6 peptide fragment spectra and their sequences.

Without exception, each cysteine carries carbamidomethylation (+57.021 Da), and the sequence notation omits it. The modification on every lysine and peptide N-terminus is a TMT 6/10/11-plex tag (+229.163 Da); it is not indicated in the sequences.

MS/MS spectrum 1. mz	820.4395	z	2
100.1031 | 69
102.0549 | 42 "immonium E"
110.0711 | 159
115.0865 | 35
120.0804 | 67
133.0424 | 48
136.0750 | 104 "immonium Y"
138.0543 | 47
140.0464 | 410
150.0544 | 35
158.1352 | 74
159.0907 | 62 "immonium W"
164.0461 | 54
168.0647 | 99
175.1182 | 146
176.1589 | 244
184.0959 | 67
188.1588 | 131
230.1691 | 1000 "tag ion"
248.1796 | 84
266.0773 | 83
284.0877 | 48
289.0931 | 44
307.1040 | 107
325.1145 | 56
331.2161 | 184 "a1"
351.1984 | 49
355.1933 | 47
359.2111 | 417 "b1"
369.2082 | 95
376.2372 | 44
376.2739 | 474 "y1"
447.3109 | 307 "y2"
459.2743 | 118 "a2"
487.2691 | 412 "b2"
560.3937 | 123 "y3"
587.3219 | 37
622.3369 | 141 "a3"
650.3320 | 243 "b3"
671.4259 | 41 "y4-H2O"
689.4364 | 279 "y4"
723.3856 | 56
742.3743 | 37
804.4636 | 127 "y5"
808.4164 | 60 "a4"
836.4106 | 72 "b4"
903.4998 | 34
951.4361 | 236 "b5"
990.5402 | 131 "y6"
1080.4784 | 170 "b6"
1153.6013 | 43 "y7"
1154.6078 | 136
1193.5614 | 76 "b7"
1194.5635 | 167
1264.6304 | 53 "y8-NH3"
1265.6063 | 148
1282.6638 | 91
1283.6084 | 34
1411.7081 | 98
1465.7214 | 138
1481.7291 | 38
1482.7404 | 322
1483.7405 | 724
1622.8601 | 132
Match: EQYWDELAK
P(correct): 99%
Intensity explained: 52%
Protein's organism: Nematostella vectensis
Precursor neutral mass: 1638.864 Da

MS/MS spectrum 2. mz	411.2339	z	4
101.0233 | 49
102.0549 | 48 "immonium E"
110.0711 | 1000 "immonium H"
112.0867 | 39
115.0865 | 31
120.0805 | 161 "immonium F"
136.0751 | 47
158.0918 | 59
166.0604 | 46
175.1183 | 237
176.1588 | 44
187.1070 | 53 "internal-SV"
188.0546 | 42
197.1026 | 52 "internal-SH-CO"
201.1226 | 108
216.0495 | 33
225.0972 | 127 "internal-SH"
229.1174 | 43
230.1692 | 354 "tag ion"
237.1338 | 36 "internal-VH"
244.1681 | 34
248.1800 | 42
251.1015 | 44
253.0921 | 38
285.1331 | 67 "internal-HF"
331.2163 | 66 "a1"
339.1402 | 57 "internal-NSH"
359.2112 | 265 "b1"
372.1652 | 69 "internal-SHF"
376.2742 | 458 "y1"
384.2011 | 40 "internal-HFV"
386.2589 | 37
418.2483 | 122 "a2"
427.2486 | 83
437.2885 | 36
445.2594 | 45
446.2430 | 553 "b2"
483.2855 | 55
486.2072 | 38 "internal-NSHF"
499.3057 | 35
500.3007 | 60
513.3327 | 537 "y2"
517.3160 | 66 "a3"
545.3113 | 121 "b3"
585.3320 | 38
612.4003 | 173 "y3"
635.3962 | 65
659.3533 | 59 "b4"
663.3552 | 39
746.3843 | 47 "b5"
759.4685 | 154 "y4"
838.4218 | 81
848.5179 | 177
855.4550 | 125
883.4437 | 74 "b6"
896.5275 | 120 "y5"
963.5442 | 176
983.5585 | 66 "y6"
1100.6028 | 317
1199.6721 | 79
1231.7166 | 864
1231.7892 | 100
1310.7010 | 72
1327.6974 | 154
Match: ESVNSHFVHK
P(correct): 99%
Intensity explained: 58%
Protein's organism: Nematostella vectensis
Precursor neutral mass: 1640.906 Da

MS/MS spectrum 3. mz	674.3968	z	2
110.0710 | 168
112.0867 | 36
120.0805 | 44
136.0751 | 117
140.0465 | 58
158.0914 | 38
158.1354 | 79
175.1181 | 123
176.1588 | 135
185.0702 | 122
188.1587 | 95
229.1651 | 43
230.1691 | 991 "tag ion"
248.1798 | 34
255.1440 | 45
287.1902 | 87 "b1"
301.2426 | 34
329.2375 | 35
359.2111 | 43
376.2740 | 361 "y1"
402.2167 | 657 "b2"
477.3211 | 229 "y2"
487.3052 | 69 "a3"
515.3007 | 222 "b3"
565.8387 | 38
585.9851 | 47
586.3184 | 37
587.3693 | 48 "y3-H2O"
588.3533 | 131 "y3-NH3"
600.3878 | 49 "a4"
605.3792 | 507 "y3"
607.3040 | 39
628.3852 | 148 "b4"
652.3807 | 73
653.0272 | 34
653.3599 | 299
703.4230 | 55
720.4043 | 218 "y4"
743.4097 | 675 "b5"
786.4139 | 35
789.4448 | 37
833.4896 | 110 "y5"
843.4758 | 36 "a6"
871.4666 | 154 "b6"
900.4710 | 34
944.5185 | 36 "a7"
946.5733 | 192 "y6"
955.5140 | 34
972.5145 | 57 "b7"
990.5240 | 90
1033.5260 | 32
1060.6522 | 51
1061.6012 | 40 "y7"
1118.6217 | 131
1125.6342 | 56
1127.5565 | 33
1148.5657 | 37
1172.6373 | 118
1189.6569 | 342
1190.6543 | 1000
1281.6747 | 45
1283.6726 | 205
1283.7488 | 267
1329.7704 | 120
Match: GDLLDQTK
P(correct): 99%
Intensity explained: 53%
Protein's organism: Nematostella vectensis
Precursor neutral mass: 1346.779 Da

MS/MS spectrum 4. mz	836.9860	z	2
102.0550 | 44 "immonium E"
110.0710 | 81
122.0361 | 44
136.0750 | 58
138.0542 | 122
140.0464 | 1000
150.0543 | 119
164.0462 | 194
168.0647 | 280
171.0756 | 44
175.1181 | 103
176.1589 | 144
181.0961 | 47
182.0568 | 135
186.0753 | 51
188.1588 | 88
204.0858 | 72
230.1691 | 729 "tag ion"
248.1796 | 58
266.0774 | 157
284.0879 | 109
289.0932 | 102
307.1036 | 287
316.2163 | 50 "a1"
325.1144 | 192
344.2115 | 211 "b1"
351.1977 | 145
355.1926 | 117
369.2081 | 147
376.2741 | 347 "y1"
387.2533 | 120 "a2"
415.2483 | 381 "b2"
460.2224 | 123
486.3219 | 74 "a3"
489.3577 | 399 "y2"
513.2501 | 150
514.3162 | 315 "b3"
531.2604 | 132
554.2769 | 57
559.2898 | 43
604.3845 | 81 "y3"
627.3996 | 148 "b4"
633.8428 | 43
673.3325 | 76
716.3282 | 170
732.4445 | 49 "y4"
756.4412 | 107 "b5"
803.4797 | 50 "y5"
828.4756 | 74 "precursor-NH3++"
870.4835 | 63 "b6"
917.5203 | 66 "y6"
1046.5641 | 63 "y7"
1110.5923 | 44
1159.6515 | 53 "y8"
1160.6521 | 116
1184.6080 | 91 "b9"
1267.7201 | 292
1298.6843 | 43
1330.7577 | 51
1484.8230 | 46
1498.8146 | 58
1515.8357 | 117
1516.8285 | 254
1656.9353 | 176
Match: NAVLENAQDIK
P(correct): 99%
Intensity explained: 37%
Protein's organism: Nematostella vectensis
Precursor neutral mass: 1671.957 Da

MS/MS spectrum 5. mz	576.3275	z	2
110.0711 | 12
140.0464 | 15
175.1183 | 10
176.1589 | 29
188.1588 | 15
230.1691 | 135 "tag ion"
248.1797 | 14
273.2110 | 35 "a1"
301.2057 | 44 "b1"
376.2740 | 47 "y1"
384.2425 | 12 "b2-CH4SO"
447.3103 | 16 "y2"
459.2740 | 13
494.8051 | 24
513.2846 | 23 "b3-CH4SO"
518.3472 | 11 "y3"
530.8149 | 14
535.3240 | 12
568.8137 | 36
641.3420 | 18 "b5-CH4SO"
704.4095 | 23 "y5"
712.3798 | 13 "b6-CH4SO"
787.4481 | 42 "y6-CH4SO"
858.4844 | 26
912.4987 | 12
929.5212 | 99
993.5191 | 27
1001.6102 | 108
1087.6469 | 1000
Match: AM[+15.9949]EGAAK
P(correct): 90%
Intensity explained: 22%
Protein's organism: Nematostella vectensis
Precursor neutral mass: 1150.640 Da

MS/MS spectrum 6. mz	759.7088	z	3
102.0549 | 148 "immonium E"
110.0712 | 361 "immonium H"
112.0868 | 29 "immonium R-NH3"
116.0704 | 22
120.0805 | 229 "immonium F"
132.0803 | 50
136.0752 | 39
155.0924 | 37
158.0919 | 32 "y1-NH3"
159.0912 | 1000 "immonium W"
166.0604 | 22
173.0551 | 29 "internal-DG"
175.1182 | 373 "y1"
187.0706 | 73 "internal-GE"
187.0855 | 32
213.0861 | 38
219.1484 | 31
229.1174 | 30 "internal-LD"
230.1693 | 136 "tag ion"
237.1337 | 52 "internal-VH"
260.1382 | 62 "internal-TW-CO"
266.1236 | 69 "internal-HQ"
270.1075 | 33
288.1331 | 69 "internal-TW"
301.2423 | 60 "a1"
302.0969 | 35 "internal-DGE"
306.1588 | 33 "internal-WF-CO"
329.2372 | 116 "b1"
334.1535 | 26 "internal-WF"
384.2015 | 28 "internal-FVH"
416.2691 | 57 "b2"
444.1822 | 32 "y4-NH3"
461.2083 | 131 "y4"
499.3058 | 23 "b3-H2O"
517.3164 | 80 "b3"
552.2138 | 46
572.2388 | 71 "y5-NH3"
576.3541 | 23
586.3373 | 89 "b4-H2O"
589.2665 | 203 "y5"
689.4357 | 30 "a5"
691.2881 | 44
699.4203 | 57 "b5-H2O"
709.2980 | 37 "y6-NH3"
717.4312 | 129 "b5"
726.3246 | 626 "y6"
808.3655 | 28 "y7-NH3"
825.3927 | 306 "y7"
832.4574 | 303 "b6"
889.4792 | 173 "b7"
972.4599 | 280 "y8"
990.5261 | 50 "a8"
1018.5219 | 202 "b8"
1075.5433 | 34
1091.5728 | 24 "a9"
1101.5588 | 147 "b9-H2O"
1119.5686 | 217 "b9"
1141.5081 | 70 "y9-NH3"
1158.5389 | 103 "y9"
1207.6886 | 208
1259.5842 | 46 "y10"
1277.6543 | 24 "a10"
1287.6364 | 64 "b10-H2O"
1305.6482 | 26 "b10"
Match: VSTSLDGETWFVHQNGDR
P(correct): 99%
Intensity explained: 91%
Protein's organism: Nematostella vectensis
Precursor neutral mass: 2276.105 Da

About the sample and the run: This one is from Nematostella vectensis. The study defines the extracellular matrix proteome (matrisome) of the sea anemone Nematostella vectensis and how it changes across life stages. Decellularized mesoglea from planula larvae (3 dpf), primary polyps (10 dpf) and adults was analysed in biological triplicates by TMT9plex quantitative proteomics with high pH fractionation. The proteins had been digested by trypsin. Instrument for these spectra: Q Exactive.